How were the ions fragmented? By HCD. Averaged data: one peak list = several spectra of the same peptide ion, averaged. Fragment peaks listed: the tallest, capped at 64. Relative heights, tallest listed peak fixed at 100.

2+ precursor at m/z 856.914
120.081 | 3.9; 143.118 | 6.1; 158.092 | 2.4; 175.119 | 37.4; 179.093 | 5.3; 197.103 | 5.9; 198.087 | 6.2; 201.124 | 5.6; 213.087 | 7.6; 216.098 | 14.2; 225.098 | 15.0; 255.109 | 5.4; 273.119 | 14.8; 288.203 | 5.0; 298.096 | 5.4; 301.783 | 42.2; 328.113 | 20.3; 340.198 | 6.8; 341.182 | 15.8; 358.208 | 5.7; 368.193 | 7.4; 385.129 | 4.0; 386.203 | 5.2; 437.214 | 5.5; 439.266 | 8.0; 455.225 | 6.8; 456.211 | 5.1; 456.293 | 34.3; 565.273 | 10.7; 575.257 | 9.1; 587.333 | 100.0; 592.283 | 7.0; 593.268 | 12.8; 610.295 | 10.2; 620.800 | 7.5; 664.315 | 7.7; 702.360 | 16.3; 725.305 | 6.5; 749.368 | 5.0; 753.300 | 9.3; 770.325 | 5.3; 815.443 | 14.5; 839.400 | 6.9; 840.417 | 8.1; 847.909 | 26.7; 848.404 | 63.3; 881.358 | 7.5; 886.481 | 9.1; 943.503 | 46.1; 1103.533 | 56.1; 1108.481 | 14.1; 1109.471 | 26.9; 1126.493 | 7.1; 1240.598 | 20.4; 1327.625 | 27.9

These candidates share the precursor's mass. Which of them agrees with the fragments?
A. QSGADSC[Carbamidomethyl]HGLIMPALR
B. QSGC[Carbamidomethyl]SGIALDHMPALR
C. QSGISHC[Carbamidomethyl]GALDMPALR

Answer: C
Looking at matched b and y ions, we get 8 for A, 9 for B and 20 for C.

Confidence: confident
Annotation:
* 158.092 = y1-NH3
* 175.119 = y1
* 197.103 = internal-SH-CO
* 198.087 = b2-H2O
* 201.124 = internal-IS
* 216.098 = b2
* 225.098 = internal-SH
* 255.109 = b3-H2O
* 273.119 = b3
* 288.203 = y2
* 298.096 = internal-HC[Carbamidomethyl]
* 358.208 = a4
* 368.193 = b4-H2O
* 385.129 = internal-SHC[Carbamidomethyl]
* 386.203 = b4
* 439.266 = y4-NH3
* 455.225 = b5-H2O
* 456.211 = b5-NH3
* 456.293 = y4
* 587.333 = y5
* 592.283 = b6-H2O
* 593.268 = b6-NH3
* 610.295 = b6
* 620.800 = y11^2
* 664.315 = y12^2
* 702.360 = y6
* 749.368 = y14^2
* 753.300 = b7-NH3
* 770.325 = b7
* 815.443 = y7
* 847.909 = precursor-H2O^2
* 848.404 = precursor-NH3^2
* 881.358 = b9-NH3
* 886.481 = y8
* 943.503 = y9
* 1103.533 = y10
* 1108.481 = b11-H2O
* 1109.471 = b11-NH3
* 1126.493 = b11
* 1240.598 = y11
* 1327.625 = y12